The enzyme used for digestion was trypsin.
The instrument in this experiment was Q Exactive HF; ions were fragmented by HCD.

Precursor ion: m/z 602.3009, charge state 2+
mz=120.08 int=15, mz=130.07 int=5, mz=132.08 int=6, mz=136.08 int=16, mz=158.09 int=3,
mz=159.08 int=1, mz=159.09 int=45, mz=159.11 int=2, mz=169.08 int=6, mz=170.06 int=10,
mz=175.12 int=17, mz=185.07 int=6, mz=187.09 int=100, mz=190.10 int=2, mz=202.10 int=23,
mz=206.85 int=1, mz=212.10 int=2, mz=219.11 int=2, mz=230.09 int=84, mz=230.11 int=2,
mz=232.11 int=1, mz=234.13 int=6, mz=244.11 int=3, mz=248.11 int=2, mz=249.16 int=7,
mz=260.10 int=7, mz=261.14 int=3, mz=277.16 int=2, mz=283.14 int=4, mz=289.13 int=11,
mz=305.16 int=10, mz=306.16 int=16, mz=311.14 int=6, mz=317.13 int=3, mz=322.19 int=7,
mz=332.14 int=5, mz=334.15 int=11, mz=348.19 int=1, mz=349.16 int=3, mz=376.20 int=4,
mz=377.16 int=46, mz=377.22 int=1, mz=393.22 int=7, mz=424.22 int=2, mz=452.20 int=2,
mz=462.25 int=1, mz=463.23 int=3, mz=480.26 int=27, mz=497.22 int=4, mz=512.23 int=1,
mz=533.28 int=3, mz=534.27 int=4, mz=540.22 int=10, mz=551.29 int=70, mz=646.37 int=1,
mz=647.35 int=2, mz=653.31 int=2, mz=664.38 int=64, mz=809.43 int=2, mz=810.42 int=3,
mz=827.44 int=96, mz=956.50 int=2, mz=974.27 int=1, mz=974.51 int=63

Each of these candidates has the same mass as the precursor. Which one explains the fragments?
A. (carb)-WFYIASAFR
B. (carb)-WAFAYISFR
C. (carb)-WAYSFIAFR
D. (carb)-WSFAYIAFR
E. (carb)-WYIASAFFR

A - (carb)-WFYIASAFR. Matched b and y ions stand at 12 for A, 4 for B, 5 for C, 6 for D and 4 for E.

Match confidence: good, 90%
Fragment assignments: y1 175.12, y2 322.19, y3 393.22, y4 480.26, y5 551.29, y6 664.38, y7 827.44, y8 974.51, b1 230.09, b2 377.16, b3 540.22, b4 653.31, y1-NH3 158.09, y2-NH3 305.16, y3-NH3 376.20, y4-H2O 462.25, y4-NH3 463.23, y5-H2O 533.28, y5-NH3 534.27, y6-H2O 646.37, y6-NH3 647.35, y7-H2O 809.43, y7-NH3 810.42, y8-H2O 956.50, a1 202.10, a3 512.23, ASA-H2O internal 212.10, AF internal 219.11, ASA internal 230.11, YI-CO internal 249.16, YI internal 277.16, FY-CO internal 283.14, FY internal 311.14, YIA internal 348.19, FYI internal 424.22, F immonium 120.08, Y immonium 136.08, W immonium 159.09